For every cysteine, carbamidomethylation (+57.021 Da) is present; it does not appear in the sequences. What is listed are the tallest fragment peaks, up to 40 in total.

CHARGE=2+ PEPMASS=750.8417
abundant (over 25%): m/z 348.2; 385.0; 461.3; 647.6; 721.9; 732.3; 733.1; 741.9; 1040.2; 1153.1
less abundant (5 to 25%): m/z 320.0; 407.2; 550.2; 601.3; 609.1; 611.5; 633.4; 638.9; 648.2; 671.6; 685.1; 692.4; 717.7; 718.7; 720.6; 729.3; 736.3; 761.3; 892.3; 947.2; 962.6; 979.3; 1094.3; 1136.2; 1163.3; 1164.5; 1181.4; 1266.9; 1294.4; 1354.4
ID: (+43.01)-YISDSMNWLNSK
Assignment confidence: 90%
Runners-up: none close
PTMs: carbamylation on the N-terminus | Formula: C65H97N17O22S | Monoisotopic mass: 1499.6715 Da | Precursor error: -1.8 ppm | Intensity explained: 47% | Bond coverage: 9 of 11 | Source protein: Heat shock 70 kDa protein 4L (Hspa4l, P48722) | Species: Mus musculus | Neutral mass: 1499.669 Da | Order taken from the database: N7-W8, N10-S11
Ions assigned:
320.0 → b2
348.2 → y3
407.2 → b3
461.3 → y4
609.1 → b5
638.9 → y11-H2O^2+
647.6 → y11^2+ or y5
741.9 → prec-H2O^2+
761.3 → y6
892.3 → y7
979.3 → y8
1040.2 → b8
1094.3 → y9
1136.2 → b9-NH3
1163.3 → y10-H2O
1164.5 → y10-H2O M+1
1181.4 → y10
1294.4 → y11
1354.4 → b11

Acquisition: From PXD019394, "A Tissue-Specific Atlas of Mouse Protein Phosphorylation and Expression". Sample: Mus musculus. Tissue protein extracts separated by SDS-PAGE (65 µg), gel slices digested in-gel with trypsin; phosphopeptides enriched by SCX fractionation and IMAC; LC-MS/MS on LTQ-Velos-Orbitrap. Digestion of the proteins employed trypsin. How were the ions fragmented? By CID. Low-resolution MS/MS; allow 0.5 m/z on fragment masses.